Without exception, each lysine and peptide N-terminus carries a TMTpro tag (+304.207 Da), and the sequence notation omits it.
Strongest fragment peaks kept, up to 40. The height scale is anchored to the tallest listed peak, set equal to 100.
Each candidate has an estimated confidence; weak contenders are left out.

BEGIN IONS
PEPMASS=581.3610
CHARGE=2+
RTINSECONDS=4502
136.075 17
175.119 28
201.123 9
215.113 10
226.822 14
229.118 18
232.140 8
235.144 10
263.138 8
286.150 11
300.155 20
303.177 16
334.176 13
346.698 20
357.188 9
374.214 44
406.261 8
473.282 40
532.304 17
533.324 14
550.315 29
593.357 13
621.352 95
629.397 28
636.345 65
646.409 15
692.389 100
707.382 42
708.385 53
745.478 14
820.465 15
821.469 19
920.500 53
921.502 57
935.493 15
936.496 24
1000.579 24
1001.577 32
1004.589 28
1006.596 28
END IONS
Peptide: LDLVLER
Posterior probability: 90%
Calculated monoisotopic mass: 1160.7090 Da; Error: -1.3 ppm; Intensity explained: 10%; Bonds covered: 4 of 6; From protein: Activator of Hsp90 ATPase homologue 1/2-like C-terminal domain-containing protein (Bd3671, Q6MH84); Stretches of unproven order: L1-D2, L5-E6
Ions assigned: 175.119 is y1 | 286.150 is y2-H2O | 533.324 is b2 | 629.397 is y5 | 646.409 is b3 | 745.478 is b4
Looks chimeric with: TGSAALDLAYVAAGR [z=3] - 232.140 is y2 | 303.177 is y3 | 374.214 is y4 | 473.282 is y5 | 550.315 is b3 | 621.352 is b4 | 636.345 is y6 | 692.389 is b5 | 707.382 is y7 | 820.465 is y8 | 920.500 is b7 | 935.493 is y9

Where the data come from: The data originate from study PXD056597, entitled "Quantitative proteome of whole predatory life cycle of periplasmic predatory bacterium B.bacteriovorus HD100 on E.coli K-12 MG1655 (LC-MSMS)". The biological material was derived from Bdellovibrio bacteriovorus HD100. Recorded for this sample: strain: HD100 and K-12 MG1655; material: cell pellet; genotype: wild type; medium: Ca/HEPES buffer. Protein cleavage by trypsin. The measurements were made on Orbitrap Fusion Lumos.